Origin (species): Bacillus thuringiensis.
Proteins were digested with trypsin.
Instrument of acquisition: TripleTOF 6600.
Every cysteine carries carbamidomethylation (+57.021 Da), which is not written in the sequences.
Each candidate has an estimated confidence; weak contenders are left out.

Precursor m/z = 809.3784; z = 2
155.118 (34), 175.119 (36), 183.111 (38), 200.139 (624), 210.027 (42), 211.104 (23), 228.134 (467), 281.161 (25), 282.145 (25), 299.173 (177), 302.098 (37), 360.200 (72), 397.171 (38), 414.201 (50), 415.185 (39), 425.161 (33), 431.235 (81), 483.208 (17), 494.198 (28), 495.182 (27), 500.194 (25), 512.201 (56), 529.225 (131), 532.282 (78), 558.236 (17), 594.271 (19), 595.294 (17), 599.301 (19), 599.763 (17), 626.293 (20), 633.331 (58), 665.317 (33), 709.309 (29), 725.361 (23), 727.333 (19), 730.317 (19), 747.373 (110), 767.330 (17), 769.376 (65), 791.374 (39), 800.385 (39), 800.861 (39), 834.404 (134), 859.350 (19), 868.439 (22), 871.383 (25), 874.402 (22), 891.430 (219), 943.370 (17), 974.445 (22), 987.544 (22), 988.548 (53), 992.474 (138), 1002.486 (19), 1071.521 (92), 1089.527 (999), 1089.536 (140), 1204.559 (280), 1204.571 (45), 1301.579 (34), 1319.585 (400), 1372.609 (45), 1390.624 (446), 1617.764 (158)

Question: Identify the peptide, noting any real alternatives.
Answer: NIADDPTGSNTTAGQR - 0.99

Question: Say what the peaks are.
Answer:
| m/z | ion |
|---|---|
| 175.119 | y1 |
| 360.200 | y3 |
| 431.235 | y4 |
| 532.282 | y5 |
| 633.331 | y6 |
| 747.373 | y7 |
| 834.404 | y8 |
| 891.430 | y9 |
| 992.474 | y10 |
| 1089.527 | y11 |
| 1204.559 | y12 |
| 1319.585 | y13 |
| 1390.624 | y14 |
| 228.134 | b2 |
| 299.173 | b3 |
| 414.201 | b4 |
| 529.225 | b5 |
| 727.333 | b7 |
| 871.383 | b9 |
| 874.402 | y9-17 |
| 1071.521 | y11-18 |
| 594.271 | y12-17^2 |
| 1301.579 | y13-18 |
| 1372.609 | y14-18 |
| 211.104 | b2-17 |
| 281.161 | b3-18 |
| 282.145 | b3-17 |
| 397.171 | b4-17 |
| 512.201 | b5-17 |
| 709.309 | b7-18 |
| 767.330 | b8-17 |
| 200.139 | a2 |
| 800.385 | parent-18^2 |
| 800.861 | parent-17^2 |
| 302.098 | ADD internal |
| 415.185 | IADD internal |

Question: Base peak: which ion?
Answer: You are looking at y11 at m/z 1089.527, which corresponds to the last 11 residues (PTGSNTTAGQR), charge 1+.

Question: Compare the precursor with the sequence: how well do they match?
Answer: Theoretical m/z 809.3768; mass error +2.0 ppm.